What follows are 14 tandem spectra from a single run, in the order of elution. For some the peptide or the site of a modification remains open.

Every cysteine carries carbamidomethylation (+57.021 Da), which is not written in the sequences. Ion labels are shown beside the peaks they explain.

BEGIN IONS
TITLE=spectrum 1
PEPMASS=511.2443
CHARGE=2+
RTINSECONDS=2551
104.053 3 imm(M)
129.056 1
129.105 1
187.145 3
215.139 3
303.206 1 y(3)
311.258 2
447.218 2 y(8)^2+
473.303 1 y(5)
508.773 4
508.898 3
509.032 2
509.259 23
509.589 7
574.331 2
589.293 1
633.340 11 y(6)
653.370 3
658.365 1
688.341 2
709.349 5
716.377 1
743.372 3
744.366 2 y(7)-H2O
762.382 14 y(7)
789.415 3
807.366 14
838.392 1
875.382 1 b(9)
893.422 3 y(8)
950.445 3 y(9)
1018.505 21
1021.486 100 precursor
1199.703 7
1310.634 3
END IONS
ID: AGMECGIGVK
Match probability: 99%

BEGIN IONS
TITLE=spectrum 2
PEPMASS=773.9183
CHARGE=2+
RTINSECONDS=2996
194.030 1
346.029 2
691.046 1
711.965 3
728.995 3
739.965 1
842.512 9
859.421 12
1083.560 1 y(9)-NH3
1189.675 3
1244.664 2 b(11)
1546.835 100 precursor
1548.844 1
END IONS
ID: IAYVVENARVEQR
Match probability: 60%
Runners-up: something else [40%]

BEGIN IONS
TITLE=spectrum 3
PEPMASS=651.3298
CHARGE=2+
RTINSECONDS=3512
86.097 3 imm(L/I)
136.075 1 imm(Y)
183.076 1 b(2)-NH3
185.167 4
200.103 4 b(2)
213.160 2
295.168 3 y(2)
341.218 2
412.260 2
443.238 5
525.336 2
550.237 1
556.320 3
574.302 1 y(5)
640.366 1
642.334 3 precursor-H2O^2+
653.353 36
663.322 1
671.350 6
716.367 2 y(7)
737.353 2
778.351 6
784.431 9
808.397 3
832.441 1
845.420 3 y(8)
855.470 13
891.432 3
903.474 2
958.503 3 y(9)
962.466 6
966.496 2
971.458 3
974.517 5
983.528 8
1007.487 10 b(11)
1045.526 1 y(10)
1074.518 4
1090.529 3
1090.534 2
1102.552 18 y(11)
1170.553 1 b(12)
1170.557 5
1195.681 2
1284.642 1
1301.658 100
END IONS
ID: AQGSLEAAHAAYL
Match probability: 99%

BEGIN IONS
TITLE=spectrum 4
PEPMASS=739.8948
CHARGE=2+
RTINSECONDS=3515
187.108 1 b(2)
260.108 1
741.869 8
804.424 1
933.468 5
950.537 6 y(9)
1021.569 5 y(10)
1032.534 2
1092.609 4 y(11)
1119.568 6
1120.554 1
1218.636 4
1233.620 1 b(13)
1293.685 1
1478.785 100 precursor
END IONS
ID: SVAEAAGGSFKDIVK
Match probability: 90%

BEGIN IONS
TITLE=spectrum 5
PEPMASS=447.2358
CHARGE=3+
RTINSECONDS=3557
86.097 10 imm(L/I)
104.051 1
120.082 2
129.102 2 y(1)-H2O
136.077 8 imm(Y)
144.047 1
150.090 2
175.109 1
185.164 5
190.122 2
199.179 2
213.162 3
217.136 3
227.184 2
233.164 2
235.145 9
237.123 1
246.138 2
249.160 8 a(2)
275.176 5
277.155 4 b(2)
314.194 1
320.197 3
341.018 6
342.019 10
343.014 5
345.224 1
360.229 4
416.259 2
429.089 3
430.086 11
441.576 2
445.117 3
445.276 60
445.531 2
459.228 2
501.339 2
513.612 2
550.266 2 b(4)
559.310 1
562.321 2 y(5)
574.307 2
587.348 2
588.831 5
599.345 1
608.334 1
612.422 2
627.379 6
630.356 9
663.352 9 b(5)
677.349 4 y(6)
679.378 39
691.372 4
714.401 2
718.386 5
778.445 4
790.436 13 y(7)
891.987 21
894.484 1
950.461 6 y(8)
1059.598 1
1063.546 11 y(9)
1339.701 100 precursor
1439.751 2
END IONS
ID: YLLCLDDTAKK
Match probability: 99%

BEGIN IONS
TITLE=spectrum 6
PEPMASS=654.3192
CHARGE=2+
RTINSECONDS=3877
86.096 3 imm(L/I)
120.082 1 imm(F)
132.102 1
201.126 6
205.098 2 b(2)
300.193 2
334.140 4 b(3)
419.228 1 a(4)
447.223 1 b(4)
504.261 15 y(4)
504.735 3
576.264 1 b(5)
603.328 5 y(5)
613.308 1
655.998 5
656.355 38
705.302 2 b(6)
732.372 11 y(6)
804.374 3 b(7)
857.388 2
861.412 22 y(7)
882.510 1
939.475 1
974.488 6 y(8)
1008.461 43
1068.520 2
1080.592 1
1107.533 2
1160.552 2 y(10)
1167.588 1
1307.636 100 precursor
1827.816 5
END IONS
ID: FGEIEEVPMTR
Match probability: 99%

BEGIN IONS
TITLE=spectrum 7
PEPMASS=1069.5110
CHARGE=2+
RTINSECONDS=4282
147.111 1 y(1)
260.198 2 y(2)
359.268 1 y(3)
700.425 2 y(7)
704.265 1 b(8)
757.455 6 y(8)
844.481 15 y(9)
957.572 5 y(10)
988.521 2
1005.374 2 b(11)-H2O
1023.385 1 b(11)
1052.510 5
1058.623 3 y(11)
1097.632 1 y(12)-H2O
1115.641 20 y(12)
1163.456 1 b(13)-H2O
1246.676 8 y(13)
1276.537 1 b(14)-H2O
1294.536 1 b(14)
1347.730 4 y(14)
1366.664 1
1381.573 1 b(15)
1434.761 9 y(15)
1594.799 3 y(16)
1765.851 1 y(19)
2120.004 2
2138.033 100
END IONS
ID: GSDLGGGCSTMGTLSGGGNIVIK
Match probability: 99%

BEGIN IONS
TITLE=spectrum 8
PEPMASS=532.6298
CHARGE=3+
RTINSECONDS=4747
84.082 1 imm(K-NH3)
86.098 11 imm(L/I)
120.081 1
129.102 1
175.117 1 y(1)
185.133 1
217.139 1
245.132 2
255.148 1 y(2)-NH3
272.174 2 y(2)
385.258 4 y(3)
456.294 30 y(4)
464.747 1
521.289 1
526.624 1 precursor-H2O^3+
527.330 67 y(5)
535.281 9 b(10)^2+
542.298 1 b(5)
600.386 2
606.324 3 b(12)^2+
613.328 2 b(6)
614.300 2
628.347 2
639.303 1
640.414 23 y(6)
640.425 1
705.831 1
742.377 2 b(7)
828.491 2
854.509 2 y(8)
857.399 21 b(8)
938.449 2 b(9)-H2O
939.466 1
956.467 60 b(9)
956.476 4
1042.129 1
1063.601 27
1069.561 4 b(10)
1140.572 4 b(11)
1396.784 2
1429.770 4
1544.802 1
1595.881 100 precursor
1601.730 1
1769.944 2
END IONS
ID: DKGLQAEDVIAALPR
Match probability: 99%

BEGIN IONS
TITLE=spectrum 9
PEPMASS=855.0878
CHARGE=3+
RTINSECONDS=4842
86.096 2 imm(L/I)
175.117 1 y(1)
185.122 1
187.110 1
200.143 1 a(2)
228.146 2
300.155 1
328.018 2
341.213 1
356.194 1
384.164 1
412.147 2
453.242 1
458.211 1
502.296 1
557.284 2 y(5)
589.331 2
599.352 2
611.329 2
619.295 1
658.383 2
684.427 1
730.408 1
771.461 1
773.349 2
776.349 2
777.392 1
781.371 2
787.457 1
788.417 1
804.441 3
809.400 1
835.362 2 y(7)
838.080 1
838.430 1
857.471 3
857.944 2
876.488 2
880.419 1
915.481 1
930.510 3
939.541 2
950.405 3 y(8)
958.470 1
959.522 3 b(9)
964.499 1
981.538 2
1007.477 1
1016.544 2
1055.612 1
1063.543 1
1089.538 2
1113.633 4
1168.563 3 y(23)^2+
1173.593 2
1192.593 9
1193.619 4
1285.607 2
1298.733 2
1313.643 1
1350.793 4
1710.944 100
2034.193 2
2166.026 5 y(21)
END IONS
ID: NLGLPVDHIDVGGGLGVDYDGTHSR
Match probability: 90%

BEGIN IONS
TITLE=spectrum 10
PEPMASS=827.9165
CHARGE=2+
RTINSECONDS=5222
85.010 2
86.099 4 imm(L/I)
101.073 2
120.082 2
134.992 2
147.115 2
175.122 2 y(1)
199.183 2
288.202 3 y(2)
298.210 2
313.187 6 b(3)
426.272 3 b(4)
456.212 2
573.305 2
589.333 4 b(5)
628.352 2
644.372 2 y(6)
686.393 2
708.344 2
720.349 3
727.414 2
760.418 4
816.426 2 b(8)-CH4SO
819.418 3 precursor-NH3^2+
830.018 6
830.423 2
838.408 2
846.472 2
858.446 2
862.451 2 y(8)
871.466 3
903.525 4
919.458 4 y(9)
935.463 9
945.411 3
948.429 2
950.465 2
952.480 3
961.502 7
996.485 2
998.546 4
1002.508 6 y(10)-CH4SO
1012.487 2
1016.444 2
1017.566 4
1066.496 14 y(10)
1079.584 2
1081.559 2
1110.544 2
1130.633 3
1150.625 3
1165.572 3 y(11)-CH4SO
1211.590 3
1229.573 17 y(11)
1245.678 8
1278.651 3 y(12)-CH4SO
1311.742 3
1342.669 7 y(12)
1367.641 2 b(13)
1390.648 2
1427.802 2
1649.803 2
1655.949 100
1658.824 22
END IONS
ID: AIQLYM[+15.9949]GSMADAVIR
Match probability: 75%
Runners-up: AIQLYMGSM[+15.9949]ADAVIR [20%]
Same sequence; the site is what is uncertain.

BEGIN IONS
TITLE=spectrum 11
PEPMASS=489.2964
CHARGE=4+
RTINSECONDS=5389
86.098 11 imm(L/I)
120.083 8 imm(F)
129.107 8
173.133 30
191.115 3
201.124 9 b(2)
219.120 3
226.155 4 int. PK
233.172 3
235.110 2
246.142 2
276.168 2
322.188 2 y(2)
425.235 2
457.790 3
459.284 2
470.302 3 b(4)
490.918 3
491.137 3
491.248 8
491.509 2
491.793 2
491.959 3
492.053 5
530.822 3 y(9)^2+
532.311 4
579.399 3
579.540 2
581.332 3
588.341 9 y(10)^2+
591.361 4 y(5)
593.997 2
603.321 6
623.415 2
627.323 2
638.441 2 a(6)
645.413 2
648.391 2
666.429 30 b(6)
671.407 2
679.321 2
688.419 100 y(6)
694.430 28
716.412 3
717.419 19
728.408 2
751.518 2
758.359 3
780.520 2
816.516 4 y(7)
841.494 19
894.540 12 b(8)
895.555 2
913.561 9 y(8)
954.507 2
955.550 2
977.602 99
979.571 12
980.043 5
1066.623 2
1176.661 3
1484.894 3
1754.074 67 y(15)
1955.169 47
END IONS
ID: SLIRPVIDFPKPGVIFR
Match probability: 99%

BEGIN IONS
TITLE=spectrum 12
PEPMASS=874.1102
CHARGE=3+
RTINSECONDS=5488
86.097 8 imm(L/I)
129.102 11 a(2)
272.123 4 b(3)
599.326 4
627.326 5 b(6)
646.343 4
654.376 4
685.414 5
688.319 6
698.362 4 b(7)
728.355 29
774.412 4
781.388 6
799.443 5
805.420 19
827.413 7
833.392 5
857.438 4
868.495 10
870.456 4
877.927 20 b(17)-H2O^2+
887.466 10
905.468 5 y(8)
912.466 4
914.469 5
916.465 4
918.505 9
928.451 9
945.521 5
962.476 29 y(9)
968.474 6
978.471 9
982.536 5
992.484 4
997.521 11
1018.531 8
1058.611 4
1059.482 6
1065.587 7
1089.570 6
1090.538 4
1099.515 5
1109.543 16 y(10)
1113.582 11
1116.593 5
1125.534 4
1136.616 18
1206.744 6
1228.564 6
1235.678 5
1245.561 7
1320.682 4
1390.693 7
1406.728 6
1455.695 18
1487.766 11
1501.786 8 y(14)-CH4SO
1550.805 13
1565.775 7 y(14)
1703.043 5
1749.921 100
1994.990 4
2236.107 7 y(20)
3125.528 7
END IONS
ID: VGDIEIANDKPM[+15.9949]VLFGGMNVLESR
Match probability: 85%
Runners-up: something else [15%]

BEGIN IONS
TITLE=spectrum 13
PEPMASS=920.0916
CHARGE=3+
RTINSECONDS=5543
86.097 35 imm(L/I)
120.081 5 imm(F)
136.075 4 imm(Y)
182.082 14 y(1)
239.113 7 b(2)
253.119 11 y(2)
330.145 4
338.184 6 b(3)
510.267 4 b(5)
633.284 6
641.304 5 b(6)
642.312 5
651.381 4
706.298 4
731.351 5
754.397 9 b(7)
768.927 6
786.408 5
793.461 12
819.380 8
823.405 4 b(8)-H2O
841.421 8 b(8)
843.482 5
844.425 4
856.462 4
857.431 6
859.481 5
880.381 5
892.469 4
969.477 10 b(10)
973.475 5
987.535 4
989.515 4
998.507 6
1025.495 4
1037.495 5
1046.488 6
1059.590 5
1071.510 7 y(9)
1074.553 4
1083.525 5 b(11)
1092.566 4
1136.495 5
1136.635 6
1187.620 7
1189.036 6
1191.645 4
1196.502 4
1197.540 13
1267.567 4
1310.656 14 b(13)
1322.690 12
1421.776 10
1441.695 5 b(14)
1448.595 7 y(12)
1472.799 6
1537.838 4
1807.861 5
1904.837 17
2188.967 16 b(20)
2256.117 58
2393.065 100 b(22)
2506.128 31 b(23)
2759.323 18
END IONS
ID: THVATMLSGANNLMDMKEEDFGLAY
Match probability: 98%

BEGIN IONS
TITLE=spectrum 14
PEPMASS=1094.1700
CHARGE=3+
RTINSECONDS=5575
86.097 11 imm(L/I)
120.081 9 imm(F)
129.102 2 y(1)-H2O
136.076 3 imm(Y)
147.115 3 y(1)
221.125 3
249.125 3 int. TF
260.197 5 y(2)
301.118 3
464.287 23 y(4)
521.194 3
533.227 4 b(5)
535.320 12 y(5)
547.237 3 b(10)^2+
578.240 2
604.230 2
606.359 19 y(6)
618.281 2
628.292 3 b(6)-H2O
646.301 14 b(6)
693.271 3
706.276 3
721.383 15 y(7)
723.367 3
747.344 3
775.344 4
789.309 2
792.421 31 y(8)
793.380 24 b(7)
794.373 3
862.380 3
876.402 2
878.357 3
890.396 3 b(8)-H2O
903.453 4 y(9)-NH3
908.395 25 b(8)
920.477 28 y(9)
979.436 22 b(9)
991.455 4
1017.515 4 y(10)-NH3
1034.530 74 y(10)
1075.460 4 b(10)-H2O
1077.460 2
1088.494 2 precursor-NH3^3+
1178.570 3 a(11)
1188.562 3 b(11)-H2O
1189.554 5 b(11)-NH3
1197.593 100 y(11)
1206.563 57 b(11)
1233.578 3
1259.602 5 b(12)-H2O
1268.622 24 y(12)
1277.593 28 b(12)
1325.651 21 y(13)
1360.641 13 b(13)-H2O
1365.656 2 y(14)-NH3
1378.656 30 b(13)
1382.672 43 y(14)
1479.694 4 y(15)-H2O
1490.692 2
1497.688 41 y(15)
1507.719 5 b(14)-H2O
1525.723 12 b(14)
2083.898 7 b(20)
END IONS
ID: KSDDSLFDANIATFEEDGGAYNQADAAGFIK
Match probability: 99%

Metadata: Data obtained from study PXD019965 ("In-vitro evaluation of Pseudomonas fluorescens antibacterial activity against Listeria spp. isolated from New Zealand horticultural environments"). The sample material stems from Pseudomonas fluorescens. For digestion, trypsin was used. Acquisition was done on TripleTOF 6600.